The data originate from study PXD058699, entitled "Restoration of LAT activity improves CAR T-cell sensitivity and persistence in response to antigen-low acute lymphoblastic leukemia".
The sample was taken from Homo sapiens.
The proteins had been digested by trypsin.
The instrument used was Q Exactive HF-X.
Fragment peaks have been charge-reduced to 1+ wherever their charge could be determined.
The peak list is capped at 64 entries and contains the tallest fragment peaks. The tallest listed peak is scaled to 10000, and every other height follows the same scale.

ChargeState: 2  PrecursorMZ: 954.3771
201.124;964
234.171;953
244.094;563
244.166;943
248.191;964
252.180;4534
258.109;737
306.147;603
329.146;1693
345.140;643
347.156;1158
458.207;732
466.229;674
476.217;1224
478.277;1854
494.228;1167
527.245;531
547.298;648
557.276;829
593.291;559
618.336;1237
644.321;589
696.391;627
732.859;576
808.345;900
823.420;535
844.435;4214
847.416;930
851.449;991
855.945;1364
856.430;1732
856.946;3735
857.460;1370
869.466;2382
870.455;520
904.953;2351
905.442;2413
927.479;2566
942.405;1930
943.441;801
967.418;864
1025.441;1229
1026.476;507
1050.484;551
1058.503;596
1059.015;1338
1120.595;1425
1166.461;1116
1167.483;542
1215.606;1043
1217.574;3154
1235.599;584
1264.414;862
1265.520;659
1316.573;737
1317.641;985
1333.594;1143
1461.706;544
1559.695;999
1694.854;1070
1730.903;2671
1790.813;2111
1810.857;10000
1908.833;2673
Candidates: {"SITDQVSDSS(ph)PYHS(ph)PK": 0.35, "SITDQVSDS(ph)SPYHS(ph)PK": 0.25, "SITDQVS(ph)DSSPYHS(ph)PK": 0.20, "none of these": 0.20}
What each peak is (best match):
m/z 201.124: b2
m/z 244.166: y2
m/z 527.245: b5-H2O
m/z 644.321: b6
m/z 808.345: y6
m/z 1166.461: y10-H3PO4
m/z 1167.483: y10-H3PO4 iso1
m/z 1264.414: y10
m/z 1265.520: y11-H3PO4